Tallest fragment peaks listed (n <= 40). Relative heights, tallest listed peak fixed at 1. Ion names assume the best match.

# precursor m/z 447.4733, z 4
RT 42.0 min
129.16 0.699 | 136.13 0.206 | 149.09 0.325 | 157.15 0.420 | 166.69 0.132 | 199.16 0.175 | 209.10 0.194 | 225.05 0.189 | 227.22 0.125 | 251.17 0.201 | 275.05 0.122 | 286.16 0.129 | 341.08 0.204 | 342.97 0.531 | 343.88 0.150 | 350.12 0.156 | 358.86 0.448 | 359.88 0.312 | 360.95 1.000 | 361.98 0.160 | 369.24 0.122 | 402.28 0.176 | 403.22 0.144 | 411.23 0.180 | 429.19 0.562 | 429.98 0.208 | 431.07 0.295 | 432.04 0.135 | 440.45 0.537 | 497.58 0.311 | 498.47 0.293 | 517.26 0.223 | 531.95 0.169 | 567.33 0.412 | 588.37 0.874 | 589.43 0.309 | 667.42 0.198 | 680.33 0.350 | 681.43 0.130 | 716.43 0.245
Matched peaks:
402.28 → y3
517.26 → y4
588.37 → y5
716.43 → y6
358.86 → y6(2+)
440.45 → y7(2+)
497.58 → y8(2+)
209.10 → b2
567.33 → b6
680.33 → b7
157.15 → y1-H2O
136.13 → imm(Y)
589.43 → y5 isotope
681.43 → b7 isotope
Proposed peptide: AHGADDLIDYKADNLR, secure
Formula: C76H119N23O27 | Calculated mass: 1785.8646 Da | Error: -0.3 ppm | Share of listed intensity explained: 41% | Bonds covered: 9 of 15 | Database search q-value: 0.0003 | Measured neutral mass: 1785.864 Da | Stretches of unproven order: A1-H2, G3-D6, N14-R16

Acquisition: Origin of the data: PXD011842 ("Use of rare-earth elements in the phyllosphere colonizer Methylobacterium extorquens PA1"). The specimen is from Methylorubrum extorquens PA1. Sample details: strain: PA1; material: bacterial cells. Enzymatic digestion was performed using trypsin. The fragmentation method was HCD, and the measurements were made on Orbitrap Fusion. The fragment scans are low resolution (about ±0.5 m/z).